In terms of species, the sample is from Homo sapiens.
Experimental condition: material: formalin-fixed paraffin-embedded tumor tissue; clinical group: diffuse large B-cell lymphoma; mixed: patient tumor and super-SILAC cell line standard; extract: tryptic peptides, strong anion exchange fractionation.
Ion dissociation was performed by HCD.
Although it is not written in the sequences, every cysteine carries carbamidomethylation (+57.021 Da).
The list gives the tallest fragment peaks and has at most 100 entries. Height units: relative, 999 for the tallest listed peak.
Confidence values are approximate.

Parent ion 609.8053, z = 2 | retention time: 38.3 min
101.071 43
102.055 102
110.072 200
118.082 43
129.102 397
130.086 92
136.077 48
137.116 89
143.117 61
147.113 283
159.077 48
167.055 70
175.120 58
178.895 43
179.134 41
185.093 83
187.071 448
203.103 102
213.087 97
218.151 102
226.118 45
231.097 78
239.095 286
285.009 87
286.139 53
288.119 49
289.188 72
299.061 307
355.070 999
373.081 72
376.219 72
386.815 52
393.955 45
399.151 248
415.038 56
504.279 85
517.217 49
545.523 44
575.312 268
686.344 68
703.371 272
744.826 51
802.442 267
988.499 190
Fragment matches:
147.11 → y1
218.15 → y2
289.19 → y3
376.22 → y4
504.28 → y5
575.31 → y6
703.37 → y7
802.44 → y8
988.50 → y10
231.10 → b2
288.12 → b3
129.10 → y1-H2O
130.09 → y1-NH3
686.34 → y7-NH3
213.09 → b2-H2O
399.15 → b4-H2O
102.06 → a1
203.10 → a2
286.14 → internal-GEV
101.07 → imm. Q
Top hit: ETGEVQAQSAAK (confidence 0.99)
Modifications: none; Elemental formula: C49H83N15O21; Theoretical neutral mass: 1217.5888 Da; Mass error: +5.9 ppm; Protein: Lymphocyte-specific protein 1 (LSP1, P33241); Position in protein: 268-279; Order taken from the database: E1-T2